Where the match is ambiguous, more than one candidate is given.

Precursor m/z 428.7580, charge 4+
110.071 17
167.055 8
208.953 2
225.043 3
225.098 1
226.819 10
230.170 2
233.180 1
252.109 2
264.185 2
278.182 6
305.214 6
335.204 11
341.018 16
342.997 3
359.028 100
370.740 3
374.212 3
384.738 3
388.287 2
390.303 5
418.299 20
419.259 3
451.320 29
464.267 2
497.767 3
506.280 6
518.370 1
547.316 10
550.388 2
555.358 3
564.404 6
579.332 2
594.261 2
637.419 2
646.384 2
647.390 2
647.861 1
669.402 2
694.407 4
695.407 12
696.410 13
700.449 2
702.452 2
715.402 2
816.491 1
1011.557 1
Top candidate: [+304.2071]-IHNVQDHLK[+304.2071], probability 0.99
Modified residues: a TMTpro tag on the N-terminus and a TMTpro tag on K9
Theoretical neutral mass: 1711.0026 Da
Precursor mass error: +0.2 ppm
Explained intensity: 37%
Cleavages seen: 8 of 8
Observed mass: 1711.003 Da
Peptide ends: one end was not made by the enzyme
Residues the ladder does not order: none
Identified fragments:
451.320: y1+
418.299: b1+
110.071: immonium H
335.204: b3++
564.404: y2+
278.182: b2++
506.280: b6++
305.214: cleaved tag
390.303: a1+
384.738: b4++
555.358: b2+
497.767: b6-NH3++
464.267: y5-NH3++
579.332: y7++
669.402: b3+
647.861: y8++
1011.557: b6+
816.491: y4+

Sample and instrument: Enzymatic digestion was performed using trypsin. The spectra were recorded on Orbitrap Fusion Lumos.